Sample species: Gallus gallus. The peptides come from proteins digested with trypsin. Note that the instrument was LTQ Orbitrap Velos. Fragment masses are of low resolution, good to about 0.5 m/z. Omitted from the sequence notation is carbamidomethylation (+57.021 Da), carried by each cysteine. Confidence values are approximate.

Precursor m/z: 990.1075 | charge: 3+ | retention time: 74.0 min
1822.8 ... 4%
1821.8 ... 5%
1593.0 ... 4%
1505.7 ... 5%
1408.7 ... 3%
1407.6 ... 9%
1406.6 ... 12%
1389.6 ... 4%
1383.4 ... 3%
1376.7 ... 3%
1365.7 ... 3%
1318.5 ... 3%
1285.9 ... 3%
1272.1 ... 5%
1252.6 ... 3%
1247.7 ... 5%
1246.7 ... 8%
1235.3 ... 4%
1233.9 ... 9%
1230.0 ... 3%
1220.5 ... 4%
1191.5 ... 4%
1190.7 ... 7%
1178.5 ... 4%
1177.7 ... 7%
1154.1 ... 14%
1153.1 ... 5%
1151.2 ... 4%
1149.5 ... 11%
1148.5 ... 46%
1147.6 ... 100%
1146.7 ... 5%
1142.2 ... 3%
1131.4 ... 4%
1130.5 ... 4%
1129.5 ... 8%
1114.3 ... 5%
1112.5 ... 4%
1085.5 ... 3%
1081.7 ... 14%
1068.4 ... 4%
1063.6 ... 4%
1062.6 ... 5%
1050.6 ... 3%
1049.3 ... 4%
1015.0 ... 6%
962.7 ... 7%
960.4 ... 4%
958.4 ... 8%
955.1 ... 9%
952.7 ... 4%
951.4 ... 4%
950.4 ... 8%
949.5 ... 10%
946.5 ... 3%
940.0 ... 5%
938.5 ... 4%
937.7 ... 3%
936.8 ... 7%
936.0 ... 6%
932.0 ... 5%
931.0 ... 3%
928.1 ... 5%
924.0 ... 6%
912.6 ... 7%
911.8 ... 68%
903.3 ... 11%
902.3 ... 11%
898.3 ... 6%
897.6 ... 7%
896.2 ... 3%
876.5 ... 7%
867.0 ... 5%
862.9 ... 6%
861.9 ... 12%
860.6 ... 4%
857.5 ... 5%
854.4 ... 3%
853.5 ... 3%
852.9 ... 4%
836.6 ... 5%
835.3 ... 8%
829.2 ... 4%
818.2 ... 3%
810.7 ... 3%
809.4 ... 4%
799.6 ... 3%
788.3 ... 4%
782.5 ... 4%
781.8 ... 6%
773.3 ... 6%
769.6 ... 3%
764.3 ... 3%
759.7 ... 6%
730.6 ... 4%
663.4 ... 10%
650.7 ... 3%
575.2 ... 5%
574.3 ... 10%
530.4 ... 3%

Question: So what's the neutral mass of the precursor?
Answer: A neutral mass of 2967.301 Da follows from (m/z − 1.00728) × 3.

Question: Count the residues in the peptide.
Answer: The peptide is 26 residues long.

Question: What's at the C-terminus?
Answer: R = arginine.

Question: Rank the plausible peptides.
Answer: AKKSDCGEWQWSVCVPTNGDCGLGTR
P(correct): 0.99

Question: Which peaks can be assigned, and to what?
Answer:
530.4	b5
574.3	y11^2
663.4	y6
861.9	b14^2
876.5	b8
902.3	b15-H2O^2
911.8	b15^2
949.5	y9
1050.6	y10
1062.6	b9
1063.6	b9 13C
1129.5	y11-H2O
1147.6	y11
1148.5	y11 13C
1190.7	b10
1191.5	b10 13C
1233.9	b21^2
1246.7	y12
1247.7	y12 13C
1376.7	b11
1406.6	y13
1407.6	y13 13C
1505.7	y14
1821.8	b15
1822.8	b15 13C

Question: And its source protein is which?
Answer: Pleiotrophin (PTN, P32760), residues 40 to 65.

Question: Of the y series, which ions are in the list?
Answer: y6, y9, y10, y11, y12, y13 and y14.

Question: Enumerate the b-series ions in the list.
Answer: b5, b8, b9, b10, b11, b14, b15 and b21.

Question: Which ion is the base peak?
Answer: Ion: y11. m/z: 1147.6. Corresponds to the last 11 residues (PTNGDCGLGTR), charge 1+.